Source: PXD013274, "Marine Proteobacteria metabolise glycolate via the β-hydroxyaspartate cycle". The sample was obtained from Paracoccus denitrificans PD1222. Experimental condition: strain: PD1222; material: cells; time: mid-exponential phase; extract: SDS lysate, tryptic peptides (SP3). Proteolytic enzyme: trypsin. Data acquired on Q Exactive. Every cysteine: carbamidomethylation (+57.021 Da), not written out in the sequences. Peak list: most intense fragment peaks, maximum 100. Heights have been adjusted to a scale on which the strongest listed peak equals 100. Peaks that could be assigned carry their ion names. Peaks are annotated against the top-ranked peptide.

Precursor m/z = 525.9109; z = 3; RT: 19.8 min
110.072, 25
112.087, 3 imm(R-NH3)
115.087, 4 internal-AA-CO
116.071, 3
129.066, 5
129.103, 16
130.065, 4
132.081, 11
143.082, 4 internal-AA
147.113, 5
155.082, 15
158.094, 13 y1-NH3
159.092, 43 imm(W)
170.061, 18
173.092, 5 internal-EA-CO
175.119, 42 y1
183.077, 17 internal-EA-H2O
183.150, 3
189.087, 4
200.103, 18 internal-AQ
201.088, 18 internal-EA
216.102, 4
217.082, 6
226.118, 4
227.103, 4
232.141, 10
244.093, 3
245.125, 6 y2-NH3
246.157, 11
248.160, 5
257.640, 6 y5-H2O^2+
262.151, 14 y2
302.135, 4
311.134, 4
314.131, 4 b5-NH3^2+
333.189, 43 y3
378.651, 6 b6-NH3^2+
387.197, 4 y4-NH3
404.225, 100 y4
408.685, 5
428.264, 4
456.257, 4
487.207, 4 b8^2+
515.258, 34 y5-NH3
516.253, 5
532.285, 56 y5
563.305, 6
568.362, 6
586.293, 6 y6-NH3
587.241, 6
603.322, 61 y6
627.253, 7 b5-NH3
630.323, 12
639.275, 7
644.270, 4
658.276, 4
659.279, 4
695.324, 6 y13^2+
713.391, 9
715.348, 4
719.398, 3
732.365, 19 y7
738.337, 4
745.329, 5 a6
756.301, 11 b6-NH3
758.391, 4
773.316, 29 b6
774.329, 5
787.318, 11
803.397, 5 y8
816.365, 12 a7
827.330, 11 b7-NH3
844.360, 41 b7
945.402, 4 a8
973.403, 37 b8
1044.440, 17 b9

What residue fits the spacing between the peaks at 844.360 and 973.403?
For a gap of 129.043, the match is glutamate (E), with residue mass 129.043.

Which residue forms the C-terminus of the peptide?
Arginine, R.

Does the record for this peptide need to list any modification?
No.

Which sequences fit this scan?
WGRDEEAEAQAASR
Posterior probability: 0.99
Lower-ranked matches: nothing close